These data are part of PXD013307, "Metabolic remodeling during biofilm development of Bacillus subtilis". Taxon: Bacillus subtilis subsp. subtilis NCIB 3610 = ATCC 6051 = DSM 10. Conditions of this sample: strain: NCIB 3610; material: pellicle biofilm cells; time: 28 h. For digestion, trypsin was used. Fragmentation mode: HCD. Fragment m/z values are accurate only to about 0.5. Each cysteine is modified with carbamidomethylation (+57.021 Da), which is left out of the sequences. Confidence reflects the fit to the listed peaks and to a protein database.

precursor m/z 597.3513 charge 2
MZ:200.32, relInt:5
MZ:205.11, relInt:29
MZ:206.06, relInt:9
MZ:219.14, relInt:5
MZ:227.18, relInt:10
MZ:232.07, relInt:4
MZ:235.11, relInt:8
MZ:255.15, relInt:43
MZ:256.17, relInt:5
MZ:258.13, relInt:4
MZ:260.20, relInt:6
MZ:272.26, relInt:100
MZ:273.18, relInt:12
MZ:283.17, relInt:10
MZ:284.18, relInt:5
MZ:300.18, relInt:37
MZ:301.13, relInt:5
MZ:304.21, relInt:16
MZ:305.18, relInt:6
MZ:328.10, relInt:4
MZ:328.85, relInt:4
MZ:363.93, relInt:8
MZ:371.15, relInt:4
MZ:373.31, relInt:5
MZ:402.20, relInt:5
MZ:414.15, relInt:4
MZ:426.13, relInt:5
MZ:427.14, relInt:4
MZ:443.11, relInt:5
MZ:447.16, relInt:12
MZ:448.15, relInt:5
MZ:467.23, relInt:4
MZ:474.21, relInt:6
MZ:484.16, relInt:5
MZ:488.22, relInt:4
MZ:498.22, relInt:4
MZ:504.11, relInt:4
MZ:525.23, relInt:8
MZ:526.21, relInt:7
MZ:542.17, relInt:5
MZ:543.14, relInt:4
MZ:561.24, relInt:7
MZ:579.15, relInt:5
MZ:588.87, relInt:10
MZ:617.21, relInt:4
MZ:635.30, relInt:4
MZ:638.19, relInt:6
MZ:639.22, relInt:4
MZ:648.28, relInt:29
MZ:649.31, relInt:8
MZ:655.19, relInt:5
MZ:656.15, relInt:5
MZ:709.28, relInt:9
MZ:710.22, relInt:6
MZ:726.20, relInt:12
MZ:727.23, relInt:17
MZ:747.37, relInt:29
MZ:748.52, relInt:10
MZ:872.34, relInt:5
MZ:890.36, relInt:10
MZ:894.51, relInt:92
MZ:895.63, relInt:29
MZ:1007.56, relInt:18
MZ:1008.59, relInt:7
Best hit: WLFVSSTLLK
Probability correct: 99%
Also possible: nothing close
Calculated monoisotopic mass: 1192.6856 Da
Mass error: +2.1 ppm
Explained intensity: 52%
Bonds covered: 8 of 9
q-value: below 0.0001
Protein match: Uncharacterized protein YmfK (ymfK, O31769)
Observed mass: 1192.688 Da
Peak annotations: 260.20 y2, 272.26 a2 or y5-H2O^2, 300.18 b2, 373.31 y3, 447.16 b3, 448.15 b3 M+1, 474.21 y4, 561.24 y5, 648.28 y6, 649.31 y6 M+1, 747.37 y7, 748.52 y7 M+1, 894.51 y8, 895.63 y8 M+1, 1007.56 y9, 1008.59 y9 M+1